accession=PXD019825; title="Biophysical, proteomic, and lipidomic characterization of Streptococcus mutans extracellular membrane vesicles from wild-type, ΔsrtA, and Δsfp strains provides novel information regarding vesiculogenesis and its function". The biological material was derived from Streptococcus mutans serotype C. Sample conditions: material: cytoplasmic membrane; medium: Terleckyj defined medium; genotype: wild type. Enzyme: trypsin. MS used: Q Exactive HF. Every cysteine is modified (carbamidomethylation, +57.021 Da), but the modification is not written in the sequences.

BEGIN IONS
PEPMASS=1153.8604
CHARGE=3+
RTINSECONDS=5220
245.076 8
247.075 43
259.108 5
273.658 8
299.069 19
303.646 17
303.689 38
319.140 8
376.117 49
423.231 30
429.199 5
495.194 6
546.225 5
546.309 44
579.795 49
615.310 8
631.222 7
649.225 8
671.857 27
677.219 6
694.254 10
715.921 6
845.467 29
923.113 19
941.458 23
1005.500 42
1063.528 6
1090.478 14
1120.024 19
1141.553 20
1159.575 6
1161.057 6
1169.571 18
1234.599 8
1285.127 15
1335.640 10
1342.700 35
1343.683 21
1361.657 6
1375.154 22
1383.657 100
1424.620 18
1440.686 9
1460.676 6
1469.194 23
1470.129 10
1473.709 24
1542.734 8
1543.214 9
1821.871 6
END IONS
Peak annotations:
245.08  internal DE
247.08  b(2)
273.66  y(4)(2+)
319.14  internal FGN
376.12  b(3)
423.23  y(7)(2+)
429.20  internal PTTE
546.31  y(4)
579.80  y(10)(2+)
615.31  y(11)(2+)
671.86  y(12)(2+)
677.22  b(6)-17
694.25  b(6)
845.47  y(7)
941.46  y(17)(2+)
1005.50  y(18)(2+)
1120.02  y(20)(2+)
1141.55  y(10)-17
1161.06  y(21)-17(2+)
1169.57  y(21)(2+)
1342.70  y(12)
1375.15  y(25)-17(2+)
1383.66  y(25)(2+)
1440.69  y(26)(2+)
1460.68  y(27)-17(2+)
1469.19  y(27)(2+)
1542.73  y(28)(2+)
Best candidate: MDEFGNPTTEVNDKGGYFDLAPTDLADNTRR [90%]
Modifications: none
Formula: C147H223N41O54S
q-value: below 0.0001
Measured neutral mass: 3458.559 Da
Stretches of unproven order: M1-D2, P7-E10, N12-D13, G15-D19, P22-D24, L25-D27, N28-R31